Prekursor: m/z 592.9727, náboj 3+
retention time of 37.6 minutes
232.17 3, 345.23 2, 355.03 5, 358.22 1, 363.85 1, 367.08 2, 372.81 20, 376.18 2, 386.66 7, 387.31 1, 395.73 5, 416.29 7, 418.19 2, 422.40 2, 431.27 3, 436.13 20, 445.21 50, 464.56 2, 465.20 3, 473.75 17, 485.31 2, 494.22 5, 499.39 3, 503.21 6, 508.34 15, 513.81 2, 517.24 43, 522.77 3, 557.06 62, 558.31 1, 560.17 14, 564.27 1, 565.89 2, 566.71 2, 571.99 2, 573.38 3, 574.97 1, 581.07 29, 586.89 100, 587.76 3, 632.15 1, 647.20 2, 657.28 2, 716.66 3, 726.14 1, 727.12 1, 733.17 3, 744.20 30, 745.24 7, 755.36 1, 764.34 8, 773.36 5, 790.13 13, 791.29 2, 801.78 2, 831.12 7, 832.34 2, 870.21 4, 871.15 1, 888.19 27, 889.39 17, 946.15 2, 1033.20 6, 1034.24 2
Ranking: {"[+229.1629]-NSSNTGVGSPSNTIGR": "99%"}
Modifications: a TMT 6/10/11-plex tag on the N-terminus | Formula: C68[13C]4H122N23[15N]O28 | Calculated mass: 1775.8965 Da | Cleavages seen: 8 of 15 | Protein match: CLIP-associating protein 1 (Clasp1, Q80TV8) | Position in protein: 1080-1095 | Protein's organism: Mus musculus | Residues whose order the peaks leave open: N1-N4, P10-S11, N12-T13, I14-R16
Fragment ions:
y7++: 372.81
y8++: 416.29
y9++ or b7++: 445.21
b8++: 473.75
y10++: 494.22
b9-H2O++: 508.34
b9++: 517.24
y11++: 522.77
y5+: 560.17
y12++: 573.38
p-H2O+++: 586.89
b13++: 716.66
b5+: 733.17
y7+: 744.20
y7+ isotope: 745.24
b14-H2O++: 764.34
b6+: 790.13
b6+ isotope: 791.29
y8+: 831.12
y9-H2O+: 870.21
y9-H2O+ isotope: 871.15
y9+: 888.19
b8+: 946.15
b9+: 1033.20
b9+ isotope: 1034.24

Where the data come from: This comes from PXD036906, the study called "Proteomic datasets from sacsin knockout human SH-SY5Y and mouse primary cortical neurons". The sample was obtained from Mus musculus. Proteins were proteolysed with trypsin. Fragmentation type: CID. Fragment masses are of low resolution, good to about 0.5 m/z.